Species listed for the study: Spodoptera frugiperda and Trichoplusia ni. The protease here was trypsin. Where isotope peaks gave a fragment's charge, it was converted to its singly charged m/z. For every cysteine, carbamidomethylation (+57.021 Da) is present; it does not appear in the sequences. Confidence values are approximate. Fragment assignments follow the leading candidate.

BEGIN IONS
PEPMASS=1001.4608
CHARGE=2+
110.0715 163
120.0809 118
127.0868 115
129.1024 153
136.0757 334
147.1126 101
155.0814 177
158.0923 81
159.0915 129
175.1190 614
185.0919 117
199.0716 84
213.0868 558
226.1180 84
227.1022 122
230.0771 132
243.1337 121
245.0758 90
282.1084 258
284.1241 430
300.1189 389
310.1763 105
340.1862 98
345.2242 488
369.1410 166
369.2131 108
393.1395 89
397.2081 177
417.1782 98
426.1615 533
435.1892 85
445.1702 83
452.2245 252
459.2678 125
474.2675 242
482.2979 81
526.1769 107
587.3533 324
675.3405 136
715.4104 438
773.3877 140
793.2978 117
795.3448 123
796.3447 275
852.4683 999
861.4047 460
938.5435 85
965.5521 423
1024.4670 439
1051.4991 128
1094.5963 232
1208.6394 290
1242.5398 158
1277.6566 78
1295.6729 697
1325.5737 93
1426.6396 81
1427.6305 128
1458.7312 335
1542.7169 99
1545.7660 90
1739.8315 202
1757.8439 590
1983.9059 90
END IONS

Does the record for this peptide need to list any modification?
No modifications to list.

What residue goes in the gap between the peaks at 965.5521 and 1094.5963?
Peak-to-peak difference 129.0442; matches glutamate (E), residue mass 129.0426.

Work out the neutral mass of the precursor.
2000.907 Da = 2 × (m/z − 1.00728).

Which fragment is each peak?
175.1190: y1
345.2242: y3
474.2675: y4
587.3533: y5
715.4104: y6
852.4683: y7
965.5521: y8
1094.5963: y9
1208.6394: y10
1295.6729: y11
1458.7312: y12
1545.7660: y13
773.3877: y13++
1757.8439: y15
245.0758: b2
158.0923: y1-NH3
1277.6566: y11-H2O
1739.8315: y15-H2O
526.1769: b5-H2O
185.0919: int DP-CO
213.0868: int DP
243.1337: int EI
282.1084: int PDS-H2O
300.1189: int PDS
110.0715: Imm-H
136.0757: Imm-Y

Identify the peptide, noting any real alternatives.
EDPDSYSNEIHQLEGLR [0.99]

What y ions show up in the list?
y1, y3, y4, y5, y6, y7, y8, y9, y10, y11, y12, y13 and y15.

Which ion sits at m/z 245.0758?
The signal at m/z 245.0758 is annotated b2: the first 2 residues (ED), charge 1+.

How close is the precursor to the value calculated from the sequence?
Error -0.3 ppm vs. calculated m/z 1001.4611.

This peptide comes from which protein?
Tyrosine-protein phosphatase non-receptor type 23 (LOC118273550, A0A9R0EMW0, Spodoptera frugiperda), residues 37 to 53; the same sequence is also encoded elsewhere (other genes: 1).